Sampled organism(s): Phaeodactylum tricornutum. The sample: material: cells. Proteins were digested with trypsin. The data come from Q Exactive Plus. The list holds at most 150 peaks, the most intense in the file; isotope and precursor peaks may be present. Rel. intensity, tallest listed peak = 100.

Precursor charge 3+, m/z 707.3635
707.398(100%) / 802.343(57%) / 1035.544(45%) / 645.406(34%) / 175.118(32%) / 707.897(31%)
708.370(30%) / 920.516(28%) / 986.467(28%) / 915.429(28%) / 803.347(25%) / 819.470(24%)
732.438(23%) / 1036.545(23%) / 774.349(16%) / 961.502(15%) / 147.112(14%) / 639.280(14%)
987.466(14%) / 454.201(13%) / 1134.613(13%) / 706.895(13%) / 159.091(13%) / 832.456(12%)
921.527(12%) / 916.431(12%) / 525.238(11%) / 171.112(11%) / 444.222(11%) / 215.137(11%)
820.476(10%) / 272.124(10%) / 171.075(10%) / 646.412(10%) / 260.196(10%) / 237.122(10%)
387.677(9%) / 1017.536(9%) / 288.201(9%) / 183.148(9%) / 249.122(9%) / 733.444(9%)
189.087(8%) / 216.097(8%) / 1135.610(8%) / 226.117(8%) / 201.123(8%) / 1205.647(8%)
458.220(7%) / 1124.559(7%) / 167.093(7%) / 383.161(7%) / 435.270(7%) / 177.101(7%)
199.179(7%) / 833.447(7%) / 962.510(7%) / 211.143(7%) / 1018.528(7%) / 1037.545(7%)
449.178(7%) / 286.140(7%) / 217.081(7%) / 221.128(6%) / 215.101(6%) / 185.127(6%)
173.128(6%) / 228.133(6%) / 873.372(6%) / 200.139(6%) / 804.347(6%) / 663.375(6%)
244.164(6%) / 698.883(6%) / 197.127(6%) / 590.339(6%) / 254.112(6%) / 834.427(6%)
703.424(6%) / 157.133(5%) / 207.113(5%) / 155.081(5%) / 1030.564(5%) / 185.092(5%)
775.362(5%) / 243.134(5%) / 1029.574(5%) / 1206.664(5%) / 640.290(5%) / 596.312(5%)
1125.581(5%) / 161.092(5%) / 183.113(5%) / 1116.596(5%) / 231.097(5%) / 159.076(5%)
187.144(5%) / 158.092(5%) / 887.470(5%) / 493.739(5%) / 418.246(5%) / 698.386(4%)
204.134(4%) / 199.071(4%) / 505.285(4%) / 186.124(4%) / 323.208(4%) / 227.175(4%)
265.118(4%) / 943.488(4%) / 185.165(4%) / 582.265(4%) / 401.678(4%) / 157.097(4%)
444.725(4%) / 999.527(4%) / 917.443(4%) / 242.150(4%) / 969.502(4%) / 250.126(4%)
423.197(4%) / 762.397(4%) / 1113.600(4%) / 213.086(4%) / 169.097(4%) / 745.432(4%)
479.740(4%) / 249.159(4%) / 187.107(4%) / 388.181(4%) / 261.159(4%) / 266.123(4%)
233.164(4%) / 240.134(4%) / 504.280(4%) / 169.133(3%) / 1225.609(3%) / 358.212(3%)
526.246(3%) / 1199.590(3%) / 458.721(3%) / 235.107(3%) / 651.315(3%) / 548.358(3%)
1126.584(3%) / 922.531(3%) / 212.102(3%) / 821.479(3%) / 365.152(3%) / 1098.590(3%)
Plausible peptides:
* STH(+57.02)AAGGYIAVDTSSPIFLR 0.85
Modifications: carbamidomethylation on H3 | Molecular formula: C94H146N26O30 | Calculated monoisotopic mass: 2119.0698 Da | Bond coverage: 18 of 19 | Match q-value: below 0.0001 | Source protein: GLNA, glutamine synthase (GLNA, B7G6Q6) | Protein positions: 146-165 | Organism: Phaeodactylum tricornutum | Neutral mass: 2119.069 Da
Peak identities: int SP-CO (157.10), int IA-CO (157.13), y1-NH3 (158.09), a2 (161.09), b2-H2O (171.08), int AV (171.11), y1 (175.12), int PI-CO (183.15), int SP (185.09), int IA (185.13), int VD-CO (187.11), b2 (189.09), int DT-H2O (199.07), int PI (211.14), int VD (215.10), int DT (217.08), int IF-CO (233.16), int SSP-H2O (254.11), int IF (261.16), int H(+57.02)A (266.12), int SSP (272.12), int AVD (286.14), y2 (288.20), y5(2+) (323.21), y6-NH3(2+) (358.21), b3-H2O (365.15), b3 (383.16), b8(2+) (401.68), y3-NH3 (418.25), y3 (435.27), b4 (454.20), b9(2+) (458.22), b9(2+)+i (458.72), b10(2+) (493.74), b5 (525.24), y4 (548.36), b6 (582.27), b7 (639.28), y5 (645.41), y5+i (646.41), y6 (732.44), y6+i (733.44), a8 (774.35), b8 (802.34), b8+i (803.35), b8+2i (804.35), y7 (819.47), y7+i (820.48), y7+2i (821.48), b9 (915.43), b9+i (916.43), y8 (920.52), y8+i (921.53), y8+2i (922.53), b10 (986.47), b10+i (987.47), y9-H2O (1017.54), y9 (1035.54), y9+i (1036.55), y9+2i (1037.55), y10-H2O (1116.60), y10 (1134.61), y10+i (1135.61), y11 (1205.65)